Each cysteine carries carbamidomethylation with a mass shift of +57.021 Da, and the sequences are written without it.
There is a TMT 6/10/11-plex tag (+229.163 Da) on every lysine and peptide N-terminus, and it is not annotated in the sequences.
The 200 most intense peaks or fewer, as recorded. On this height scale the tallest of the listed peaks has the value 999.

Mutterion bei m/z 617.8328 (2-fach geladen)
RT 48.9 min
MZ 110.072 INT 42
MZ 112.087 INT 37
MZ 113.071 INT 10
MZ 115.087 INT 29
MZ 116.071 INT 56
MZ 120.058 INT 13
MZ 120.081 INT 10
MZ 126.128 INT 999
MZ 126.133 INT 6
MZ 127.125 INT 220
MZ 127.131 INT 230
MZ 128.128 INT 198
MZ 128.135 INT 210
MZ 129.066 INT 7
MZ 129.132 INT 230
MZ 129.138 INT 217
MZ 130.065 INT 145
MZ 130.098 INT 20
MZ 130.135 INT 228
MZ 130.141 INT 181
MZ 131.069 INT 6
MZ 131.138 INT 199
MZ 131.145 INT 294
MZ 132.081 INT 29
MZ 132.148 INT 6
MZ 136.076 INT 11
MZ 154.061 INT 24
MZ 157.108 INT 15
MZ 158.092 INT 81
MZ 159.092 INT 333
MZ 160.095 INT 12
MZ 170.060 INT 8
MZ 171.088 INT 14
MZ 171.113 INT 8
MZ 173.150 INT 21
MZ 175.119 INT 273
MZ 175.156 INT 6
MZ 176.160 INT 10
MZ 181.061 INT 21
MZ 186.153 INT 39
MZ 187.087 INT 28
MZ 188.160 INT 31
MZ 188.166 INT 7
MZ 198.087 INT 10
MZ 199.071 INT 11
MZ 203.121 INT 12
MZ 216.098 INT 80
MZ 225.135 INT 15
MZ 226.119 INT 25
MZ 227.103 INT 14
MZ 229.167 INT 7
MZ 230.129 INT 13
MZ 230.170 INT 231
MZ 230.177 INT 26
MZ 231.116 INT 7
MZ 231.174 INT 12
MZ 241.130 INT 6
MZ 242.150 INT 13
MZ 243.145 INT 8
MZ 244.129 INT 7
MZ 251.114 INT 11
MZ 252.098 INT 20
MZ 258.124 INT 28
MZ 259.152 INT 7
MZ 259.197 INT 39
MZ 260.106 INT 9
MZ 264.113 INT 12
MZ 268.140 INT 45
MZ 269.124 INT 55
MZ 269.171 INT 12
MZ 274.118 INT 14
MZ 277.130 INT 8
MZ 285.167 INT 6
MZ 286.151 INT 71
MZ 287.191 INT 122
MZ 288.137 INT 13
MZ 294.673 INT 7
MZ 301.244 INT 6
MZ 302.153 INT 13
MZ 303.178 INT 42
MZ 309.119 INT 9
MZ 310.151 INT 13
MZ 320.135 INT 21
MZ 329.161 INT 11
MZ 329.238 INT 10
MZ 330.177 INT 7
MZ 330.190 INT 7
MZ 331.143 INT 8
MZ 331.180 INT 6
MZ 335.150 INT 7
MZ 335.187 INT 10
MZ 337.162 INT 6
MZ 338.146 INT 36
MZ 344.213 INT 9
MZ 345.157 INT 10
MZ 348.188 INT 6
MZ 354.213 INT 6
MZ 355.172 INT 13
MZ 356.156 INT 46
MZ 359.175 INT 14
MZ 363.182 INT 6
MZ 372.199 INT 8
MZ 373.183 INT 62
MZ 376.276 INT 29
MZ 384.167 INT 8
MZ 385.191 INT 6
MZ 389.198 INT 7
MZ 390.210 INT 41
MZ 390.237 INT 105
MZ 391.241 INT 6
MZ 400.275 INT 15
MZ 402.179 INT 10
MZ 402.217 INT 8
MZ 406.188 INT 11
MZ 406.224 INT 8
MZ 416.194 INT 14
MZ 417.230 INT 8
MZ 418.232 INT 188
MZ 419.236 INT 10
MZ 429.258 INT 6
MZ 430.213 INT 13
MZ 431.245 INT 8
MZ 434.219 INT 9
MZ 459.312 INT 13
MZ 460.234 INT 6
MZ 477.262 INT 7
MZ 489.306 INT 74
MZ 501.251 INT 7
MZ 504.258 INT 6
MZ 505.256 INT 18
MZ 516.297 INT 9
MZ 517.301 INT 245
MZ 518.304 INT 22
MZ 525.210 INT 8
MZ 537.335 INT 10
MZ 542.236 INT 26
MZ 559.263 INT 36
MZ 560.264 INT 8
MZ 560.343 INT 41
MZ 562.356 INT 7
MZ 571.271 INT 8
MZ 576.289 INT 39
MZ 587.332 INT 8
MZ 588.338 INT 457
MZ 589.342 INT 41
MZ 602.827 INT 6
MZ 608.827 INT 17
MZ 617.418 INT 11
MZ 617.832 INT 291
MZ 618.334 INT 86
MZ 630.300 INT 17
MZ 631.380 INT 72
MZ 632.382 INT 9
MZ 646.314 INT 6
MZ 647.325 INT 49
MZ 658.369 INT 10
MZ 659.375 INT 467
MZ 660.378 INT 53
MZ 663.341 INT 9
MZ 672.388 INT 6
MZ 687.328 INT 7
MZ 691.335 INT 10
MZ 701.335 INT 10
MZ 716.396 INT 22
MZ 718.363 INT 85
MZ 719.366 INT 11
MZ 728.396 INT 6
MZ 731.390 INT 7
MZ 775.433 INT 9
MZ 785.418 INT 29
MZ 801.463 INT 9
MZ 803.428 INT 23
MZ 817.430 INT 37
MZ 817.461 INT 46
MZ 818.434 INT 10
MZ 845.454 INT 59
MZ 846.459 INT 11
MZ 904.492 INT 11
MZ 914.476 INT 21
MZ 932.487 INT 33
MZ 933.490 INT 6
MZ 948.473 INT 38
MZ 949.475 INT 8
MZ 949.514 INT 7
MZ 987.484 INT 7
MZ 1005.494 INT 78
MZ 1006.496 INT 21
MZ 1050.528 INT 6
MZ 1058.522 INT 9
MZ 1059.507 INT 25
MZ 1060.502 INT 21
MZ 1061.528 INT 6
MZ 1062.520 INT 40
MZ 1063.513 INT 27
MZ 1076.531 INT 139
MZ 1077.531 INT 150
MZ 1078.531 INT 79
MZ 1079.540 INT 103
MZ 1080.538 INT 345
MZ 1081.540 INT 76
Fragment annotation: 175.119 y1, 303.178 y2, 390.210 y3, 576.289 y4, 647.325 y5, 718.363 y6, 817.430 y7, 948.473 y8, 287.191 b1, 418.232 b2, 517.301 b3, 588.338 b4, 659.375 b5, 845.454 b6, 932.487 b7, 157.108 y1-18, 158.092 y1-17, 285.167 y2-18, 286.151 y2-17, 372.199 y3-18, 373.183 y3-17, 559.263 y4-17, 630.300 y5-17, 701.335 y6-17, 914.476 b7-18, 259.197 a1, 390.237 a2, 489.306 a3, 560.343 a4, 631.380 a5, 817.461 a6, 904.492 a7, 608.827 parent-18(2+), 617.832 parent(2+), 171.113 internal-VA, 198.087 internal-SQ-18, 203.121 internal-MV-28, 216.098 internal-SQ, 230.129 internal-AW-28, 231.116 internal-MV, 242.150 internal-VAA, 258.124 internal-AW, 274.118 internal-WS, 302.153 internal-MVA, 329.161 internal-AAW, 345.157 internal-AWS, 384.167 internal-WSQ-18, 402.179 internal-WSQ, 416.194 internal-AAWS, 112.087 imm. R-17, 159.092 imm. W, 230.170 whole tag, 126.128 reporter ion, 126.133 reporter ion, 127.125 reporter ion, 127.131 reporter ion, 128.128 reporter ion, 128.135 reporter ion, 129.132 reporter ion, 129.138 reporter ion, 130.135 reporter ion, 130.141 reporter ion, 131.138 reporter ion, 131.145 reporter ion, 132.148 reporter ion+i, 160.095 imm. W+i, 231.174 whole tag+i, 391.241 a2+i, 419.236 b2+i, 518.304 b3+i, 560.264 y4-17+i, 589.342 b4+i, 618.334 parent(2+)+i, 632.382 a5+i, 660.378 b5+i, 719.366 y6+i, 818.434 y7+i, 846.459 b6+i, 933.490 b7+i, 949.475 y8+i
Assignment: GMVAAWSQR (secure, 99%)
Mods: only the fixed ones | Chemical formula: C51[13C]4H88N15[15N]O14S | Calculated mass: 1233.6491 Da | Matched intensity: 74% | Cleavages seen: 8 of 8 | From protein: Ribosyldihydronicotinamide dehydrogenase [quinone] (NQO2, P16083) | Residues: 203-211 | Taxon: Homo sapiens | Neutral mass: 1233.651 Da

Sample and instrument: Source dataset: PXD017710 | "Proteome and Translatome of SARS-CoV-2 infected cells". Sampled organism(s): Homo sapiens. Experimental condition: run type: fraction series; material: cells; fraction: 7. The enzyme used for digestion was trypsin. The instrument was Q Exactive HF, and the fragmentation method was HCD.